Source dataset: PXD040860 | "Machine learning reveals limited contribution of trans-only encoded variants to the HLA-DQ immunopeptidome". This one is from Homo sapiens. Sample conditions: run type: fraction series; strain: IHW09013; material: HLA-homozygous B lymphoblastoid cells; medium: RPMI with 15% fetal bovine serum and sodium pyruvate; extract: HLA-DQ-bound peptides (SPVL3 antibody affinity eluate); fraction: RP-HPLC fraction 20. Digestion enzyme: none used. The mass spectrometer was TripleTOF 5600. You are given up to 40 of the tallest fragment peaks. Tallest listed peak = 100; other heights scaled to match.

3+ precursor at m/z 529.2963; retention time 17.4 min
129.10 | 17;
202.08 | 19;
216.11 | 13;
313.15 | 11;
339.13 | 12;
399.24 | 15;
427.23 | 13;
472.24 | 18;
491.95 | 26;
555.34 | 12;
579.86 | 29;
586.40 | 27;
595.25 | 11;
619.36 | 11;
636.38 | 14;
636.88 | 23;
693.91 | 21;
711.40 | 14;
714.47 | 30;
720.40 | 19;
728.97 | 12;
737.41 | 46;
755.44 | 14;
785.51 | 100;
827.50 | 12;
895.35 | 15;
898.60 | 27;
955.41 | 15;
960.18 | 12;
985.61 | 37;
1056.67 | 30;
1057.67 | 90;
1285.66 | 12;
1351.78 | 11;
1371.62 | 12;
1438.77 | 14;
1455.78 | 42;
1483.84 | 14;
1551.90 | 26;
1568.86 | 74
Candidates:
#1 (+42.01)-ASNNTASIAQARKLV (prob. 99%)
Theoretical neutral mass: 1584.8584 Da; Matched intensity: 32%; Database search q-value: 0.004; Protein: Guanine nucleotide-binding protein G(I)/G(S)/G(O) subunit gamma-2 (GNG2, P59768); Protein positions: 2-16; Taxon: Homo sapiens
Fragment annotation:
ion	m/z
y7	785.51
y14-NH3	1455.78
y9	985.61
y10	1056.67
y6	714.47
y8	898.60
y5	586.40
y12++	636.38